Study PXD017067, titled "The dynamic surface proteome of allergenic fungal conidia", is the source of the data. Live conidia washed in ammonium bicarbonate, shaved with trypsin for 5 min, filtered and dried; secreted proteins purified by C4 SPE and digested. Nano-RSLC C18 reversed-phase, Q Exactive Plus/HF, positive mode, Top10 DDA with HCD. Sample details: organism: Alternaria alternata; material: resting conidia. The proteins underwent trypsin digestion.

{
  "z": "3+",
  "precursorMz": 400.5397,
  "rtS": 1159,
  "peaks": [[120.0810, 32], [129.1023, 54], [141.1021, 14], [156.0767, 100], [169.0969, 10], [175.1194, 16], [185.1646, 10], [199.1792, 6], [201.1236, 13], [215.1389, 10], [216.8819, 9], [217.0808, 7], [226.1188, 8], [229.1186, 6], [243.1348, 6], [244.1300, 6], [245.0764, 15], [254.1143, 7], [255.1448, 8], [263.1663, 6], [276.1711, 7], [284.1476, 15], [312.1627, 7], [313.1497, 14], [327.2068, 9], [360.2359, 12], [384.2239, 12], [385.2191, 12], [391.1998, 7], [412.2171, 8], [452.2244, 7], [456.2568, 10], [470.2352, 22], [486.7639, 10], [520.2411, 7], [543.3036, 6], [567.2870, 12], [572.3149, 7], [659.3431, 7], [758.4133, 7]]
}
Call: FKDEIPASGVH
P(correct): 99%
Could also be: none
Formula: C54H82N14O17
Calculated mass: 1198.5982 Da
Mass error: -0.8 ppm
Bonds covered: 8 of 10
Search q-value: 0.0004
Source protein: NAD(P)-binding protein (AA0117_g1769, A0A177D8X0)
Protein positions: 228-238
Observed mass: 1198.597 Da
Annotation:
120.08	imm F
141.10	int(PA-CO)
156.08	y1
169.10	int(PA)
215.14	int(EI-CO)
217.08	int(DE-CO)
243.13	int(EI)
244.13	int(KD)
245.08	int(DE)
255.14	y2
276.17	b2
284.15	y6(2+)
312.16	y3
313.15	int(PASG)
391.20	b3
412.22	int(PASGV)
452.22	y5-H2O
470.24	y5
520.24	b4
567.29	y6